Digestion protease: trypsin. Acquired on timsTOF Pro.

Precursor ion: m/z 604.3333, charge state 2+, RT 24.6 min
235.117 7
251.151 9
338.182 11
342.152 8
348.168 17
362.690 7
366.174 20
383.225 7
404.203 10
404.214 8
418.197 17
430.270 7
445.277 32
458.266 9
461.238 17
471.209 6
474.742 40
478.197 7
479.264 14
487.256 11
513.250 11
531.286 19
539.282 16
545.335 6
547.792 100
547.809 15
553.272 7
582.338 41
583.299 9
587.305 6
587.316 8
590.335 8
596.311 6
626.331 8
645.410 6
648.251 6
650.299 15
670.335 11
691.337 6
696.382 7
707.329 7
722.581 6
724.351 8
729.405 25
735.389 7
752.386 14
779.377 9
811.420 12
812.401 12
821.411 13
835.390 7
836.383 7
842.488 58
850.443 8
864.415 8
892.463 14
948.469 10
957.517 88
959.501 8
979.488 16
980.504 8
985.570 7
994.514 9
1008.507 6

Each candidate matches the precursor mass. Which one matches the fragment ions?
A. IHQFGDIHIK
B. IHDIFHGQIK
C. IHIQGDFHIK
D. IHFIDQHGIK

Option: B; peptide: IHDIFHGQIK. Matched b and y ions: 9 for A, 13 for B, 8 for C and 9 for D.

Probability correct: 99%
Identified fragments:
- 251.151: b(2)
- 338.182: a(3)
- 348.168: b(3)-H2O
- 366.174: b(3)
- 445.277: y(4)
- 474.742: b(8)++
- 479.264: b(4)
- 513.250: int. HDIF
- 531.286: b(9)++
- 539.282: y(9)-NH3++
- 547.792: y(9)++
- 582.338: y(5)
- 626.331: b(5)
- 729.405: y(6)
- 842.488: y(7)
- 948.469: b(8)
- 957.517: y(8)